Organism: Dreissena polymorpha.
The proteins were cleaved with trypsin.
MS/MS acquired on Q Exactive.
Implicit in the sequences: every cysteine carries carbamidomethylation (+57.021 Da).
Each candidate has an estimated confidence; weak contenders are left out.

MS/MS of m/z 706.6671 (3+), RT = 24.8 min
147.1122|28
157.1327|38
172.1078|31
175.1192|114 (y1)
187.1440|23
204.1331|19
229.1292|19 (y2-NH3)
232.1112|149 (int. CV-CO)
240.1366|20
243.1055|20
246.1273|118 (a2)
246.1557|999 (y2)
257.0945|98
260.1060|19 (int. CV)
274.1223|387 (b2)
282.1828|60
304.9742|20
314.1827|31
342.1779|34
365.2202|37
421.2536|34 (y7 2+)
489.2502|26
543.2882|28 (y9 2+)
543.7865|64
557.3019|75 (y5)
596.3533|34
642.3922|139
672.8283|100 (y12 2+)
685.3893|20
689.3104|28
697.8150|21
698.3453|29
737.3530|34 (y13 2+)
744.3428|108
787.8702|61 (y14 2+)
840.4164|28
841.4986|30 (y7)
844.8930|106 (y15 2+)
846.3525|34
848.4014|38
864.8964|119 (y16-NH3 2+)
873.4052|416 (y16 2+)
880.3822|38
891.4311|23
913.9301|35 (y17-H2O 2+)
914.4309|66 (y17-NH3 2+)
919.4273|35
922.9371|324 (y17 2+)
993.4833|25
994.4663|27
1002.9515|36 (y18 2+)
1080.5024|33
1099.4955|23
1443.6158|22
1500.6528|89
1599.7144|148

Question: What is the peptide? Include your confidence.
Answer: LCVGNTEGSDEDRKPVDAR
Certainty: 99%